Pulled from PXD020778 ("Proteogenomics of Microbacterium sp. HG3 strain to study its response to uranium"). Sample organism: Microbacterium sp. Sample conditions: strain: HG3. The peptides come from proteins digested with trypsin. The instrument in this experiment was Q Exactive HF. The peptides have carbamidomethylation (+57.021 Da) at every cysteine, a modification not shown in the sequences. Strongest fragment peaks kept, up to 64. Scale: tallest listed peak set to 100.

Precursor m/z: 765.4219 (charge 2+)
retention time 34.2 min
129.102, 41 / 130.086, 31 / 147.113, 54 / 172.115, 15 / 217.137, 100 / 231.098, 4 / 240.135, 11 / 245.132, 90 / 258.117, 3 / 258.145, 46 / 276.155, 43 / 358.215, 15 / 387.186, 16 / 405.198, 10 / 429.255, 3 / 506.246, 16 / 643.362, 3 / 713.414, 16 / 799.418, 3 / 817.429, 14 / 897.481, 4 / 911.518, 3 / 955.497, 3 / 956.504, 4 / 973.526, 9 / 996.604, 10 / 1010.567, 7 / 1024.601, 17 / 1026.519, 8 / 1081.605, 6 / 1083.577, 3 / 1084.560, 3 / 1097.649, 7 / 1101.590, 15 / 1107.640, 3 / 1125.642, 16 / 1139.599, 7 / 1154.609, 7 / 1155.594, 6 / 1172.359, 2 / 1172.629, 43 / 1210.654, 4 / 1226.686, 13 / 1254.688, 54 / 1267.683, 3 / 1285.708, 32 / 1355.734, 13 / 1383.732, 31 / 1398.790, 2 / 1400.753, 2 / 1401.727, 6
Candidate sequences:
- MLIAQRPTLTEEK | firm
PTMs: none
Chemical formula: C66H116N18O21S
Theoretical neutral mass: 1528.8283 Da
Share of listed intensity explained: 91%
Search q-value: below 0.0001
Measured neutral mass: 1528.829 Da
Peak identities:
- 217.137: a2
- 245.132: b2
- 147.113: y1
- 1254.688: b11
- 258.145: y2-H2O
- 276.155: y2
- 1172.629: y10
- 129.102: y1-H2O
- 1285.708: y11
- 130.086: y1-NH3
- 1383.732: b12
- 1024.601: b9
- 713.414: b6
- 1125.642: b10
- 387.186: y3-H2O
- 506.246: y4
- 1101.590: y9
- 358.215: b3
- 817.429: y7
- 1355.734: a12
- 1226.686: a11
- 405.198: y3
- 996.604: a9
- 973.526: y8
- 1097.649: a10
- 1154.609: y10-H2O
- 1155.594: y10-NH3
- 956.504: y8-NH3
- 231.098: int. TE
- 1107.640: b10-H2O
- 1084.560: y9-NH3
- 643.362: y11(2+)
- 429.255: b4
- 799.418: y7-H2O
- 911.518: b8
- 1083.577: y9-H2O
- 1398.790: y12